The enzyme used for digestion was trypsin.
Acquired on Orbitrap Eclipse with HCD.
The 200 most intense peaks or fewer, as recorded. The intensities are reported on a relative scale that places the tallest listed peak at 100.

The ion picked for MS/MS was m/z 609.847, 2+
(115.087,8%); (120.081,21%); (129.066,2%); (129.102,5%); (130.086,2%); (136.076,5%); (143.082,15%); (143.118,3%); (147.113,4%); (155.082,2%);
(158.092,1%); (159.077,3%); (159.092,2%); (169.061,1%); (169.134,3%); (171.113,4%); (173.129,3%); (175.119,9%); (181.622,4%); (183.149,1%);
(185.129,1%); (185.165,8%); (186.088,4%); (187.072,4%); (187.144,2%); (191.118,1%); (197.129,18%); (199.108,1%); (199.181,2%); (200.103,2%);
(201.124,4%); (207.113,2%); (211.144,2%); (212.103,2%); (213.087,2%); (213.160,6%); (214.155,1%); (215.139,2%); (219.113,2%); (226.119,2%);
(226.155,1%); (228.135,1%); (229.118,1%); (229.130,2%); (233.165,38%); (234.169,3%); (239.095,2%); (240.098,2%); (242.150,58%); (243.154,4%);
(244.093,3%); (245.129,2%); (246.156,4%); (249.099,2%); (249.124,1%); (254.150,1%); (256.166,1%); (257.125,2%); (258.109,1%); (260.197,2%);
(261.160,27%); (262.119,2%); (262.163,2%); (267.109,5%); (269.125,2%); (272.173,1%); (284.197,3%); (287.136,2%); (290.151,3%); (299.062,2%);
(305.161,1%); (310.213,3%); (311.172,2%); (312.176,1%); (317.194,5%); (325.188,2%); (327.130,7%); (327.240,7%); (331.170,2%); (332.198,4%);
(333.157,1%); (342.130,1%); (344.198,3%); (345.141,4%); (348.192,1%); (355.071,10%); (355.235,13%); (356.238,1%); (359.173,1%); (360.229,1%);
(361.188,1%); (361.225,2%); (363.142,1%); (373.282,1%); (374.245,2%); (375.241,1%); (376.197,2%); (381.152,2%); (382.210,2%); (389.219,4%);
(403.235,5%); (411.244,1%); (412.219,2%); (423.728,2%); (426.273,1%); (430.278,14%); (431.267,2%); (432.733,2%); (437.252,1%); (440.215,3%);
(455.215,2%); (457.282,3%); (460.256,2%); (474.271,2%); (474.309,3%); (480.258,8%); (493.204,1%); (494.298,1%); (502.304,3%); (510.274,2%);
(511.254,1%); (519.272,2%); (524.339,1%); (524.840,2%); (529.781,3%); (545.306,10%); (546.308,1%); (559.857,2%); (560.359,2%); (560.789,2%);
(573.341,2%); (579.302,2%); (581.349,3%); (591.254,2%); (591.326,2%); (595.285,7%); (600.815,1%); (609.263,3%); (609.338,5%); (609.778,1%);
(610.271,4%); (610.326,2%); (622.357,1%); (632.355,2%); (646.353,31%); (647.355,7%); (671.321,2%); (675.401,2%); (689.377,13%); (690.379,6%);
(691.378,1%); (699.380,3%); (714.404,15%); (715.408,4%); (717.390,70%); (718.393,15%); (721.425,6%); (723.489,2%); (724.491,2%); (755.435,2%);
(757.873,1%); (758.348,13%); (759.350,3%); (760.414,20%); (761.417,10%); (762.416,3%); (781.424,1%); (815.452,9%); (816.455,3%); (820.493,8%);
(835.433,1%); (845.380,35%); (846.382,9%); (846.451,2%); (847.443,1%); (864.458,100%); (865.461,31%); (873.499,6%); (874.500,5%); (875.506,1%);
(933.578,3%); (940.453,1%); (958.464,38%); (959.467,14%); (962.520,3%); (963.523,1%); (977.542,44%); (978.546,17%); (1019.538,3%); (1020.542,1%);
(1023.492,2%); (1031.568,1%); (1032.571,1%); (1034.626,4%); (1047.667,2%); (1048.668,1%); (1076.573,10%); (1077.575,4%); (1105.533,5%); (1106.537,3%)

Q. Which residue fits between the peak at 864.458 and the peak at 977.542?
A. The observed gap, 113.084, agrees with the residue mass of leucine or isoleucine (L/I), 113.084.

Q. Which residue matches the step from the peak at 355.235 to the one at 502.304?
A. Taking the difference yields 147.069, in agreement with phenylalanine (F), residue mass 147.068.

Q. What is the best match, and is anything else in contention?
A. AAVLFATDIAAR (prob. 99%)

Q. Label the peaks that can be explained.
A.
864.46 y8
717.39 y7
242.15 b3
977.54 y9
233.17 LF-CO internal
865.46 y8 iso1
646.35 y6
261.16 LF internal
120.08 imm(F)
978.55 y9 iso1
718.39 y7 iso1
143.08 b2
430.28 y4
355.24 b4
545.31 y5
175.12 y1
185.17 VL-CO internal
115.09 a2
327.24 a4
647.36 y6 iso1
213.16 VL internal
317.19 y3
246.16 y2
171.11 AV internal
243.15 b3 iso1
201.12 DI-CO internal
332.20 LFA internal
143.12 AV-CO internal
474.31 a5
502.30 b5
699.38 y7-H2O
234.17 LF-CO internal iso1
284.20 AVL internal
262.16 LF internal iso1
846.45 y8-H2O
423.73 y8-H2O²⁺
573.34 b6
219.11 FA internal
432.73 y8²⁺
431.27 AVLF internal
229.13 y2-NH3
360.23 VLF internal
256.17 IAA internal
158.09 y1-NH3
546.31 y5 iso1
356.24 b4 iso1
229.12 DI internal
214.16 a3
191.12 FA-CO internal
185.13 IA internal
Likely co-fragmented peptide: AAGGFTPDELLK (2+), giving y1 147.11, b3 200.10, b4 257.13, y2 260.20, y3 373.28, y6 714.40, y7 815.45, y8 962.52, y9 1019.54